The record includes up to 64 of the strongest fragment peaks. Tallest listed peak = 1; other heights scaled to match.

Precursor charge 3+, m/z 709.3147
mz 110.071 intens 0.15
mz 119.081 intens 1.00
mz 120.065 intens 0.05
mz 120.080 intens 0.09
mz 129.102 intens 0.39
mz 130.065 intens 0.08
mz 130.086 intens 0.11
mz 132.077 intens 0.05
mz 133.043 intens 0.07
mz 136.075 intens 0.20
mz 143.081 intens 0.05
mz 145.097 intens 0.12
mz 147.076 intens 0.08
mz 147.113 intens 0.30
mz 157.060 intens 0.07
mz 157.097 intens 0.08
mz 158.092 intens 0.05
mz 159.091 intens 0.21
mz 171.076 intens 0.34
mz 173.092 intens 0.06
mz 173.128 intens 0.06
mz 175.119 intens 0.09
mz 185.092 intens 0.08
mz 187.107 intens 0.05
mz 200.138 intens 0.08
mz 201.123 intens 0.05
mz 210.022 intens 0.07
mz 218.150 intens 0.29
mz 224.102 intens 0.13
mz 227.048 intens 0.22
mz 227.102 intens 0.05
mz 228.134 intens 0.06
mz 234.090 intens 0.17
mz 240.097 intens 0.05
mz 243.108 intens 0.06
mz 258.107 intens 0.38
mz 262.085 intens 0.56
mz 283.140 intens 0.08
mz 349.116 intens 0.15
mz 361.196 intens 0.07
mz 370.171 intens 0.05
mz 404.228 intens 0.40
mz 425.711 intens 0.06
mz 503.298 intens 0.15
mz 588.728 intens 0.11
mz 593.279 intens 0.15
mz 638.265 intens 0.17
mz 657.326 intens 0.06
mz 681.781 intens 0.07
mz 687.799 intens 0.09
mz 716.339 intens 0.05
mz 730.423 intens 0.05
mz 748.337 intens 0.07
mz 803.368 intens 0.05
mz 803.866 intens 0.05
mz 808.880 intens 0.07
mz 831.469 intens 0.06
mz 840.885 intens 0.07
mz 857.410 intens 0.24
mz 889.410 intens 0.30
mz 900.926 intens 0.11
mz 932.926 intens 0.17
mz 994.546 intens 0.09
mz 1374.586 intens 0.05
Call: TC[+57.0215]SPGQM[+15.9949]C[+57.0215]GHYTQVVWAK, secure, 99%
Intensity explained: 56%; Backbone bonds with an ion: 10 of 17; Taxon: Homo sapiens; Measured neutral mass: 2124.922 Da
Ions assigned:
m/z 262.085: b2
m/z 404.228: y3
m/z 129.102: y1-H2O
m/z 889.410: y15 2+
m/z 147.113: y1
m/z 218.150: y2
m/z 857.410: y15-CH4SO 2+
m/z 159.091: Imm-W
m/z 136.075: Imm-Y
m/z 932.926: y16 2+
m/z 234.090: a2
m/z 593.279: y15 3+
m/z 110.071: Imm-H
m/z 349.116: b3
m/z 503.298: y4
m/z 130.086: y1-NH3
m/z 900.926: y16-CH4SO 2+
m/z 157.097: SP-CO internal
m/z 200.138: y2-H2O
m/z 185.092: SP internal
m/z 283.140: PGQ internal
m/z 133.043: Imm-C(cam)
m/z 748.337: y12 2+
m/z 808.880: y14-CH4SO 2+
m/z 840.885: y14 2+
m/z 831.469: y7
m/z 228.134: QV internal
m/z 730.423: y6
m/z 803.866: y13-NH3 2+
m/z 716.339: y12-CH4SO 2+
m/z 370.171: SPGQ internal
m/z 201.123: y2-NH3
m/z 803.368: y13-H2O 2+

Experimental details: The origin of the sample is Homo sapiens. The study characterises the normal human urinary proteome and endogenous peptidome as a reference for biomarker discovery. Urine from six healthy individuals was separated by ultrafiltration into a protein fraction and an endogenous peptide fraction, which were each fractionated and analysed by LC-MS/MS in duplicate injections. Sample details: material: urine; clinical group: healthy; extract: protein fraction (ultrafiltration retentate, digested); fraction: fraction 6; method: LC-MS/MS, Q Exactive. Fragmented by HCD.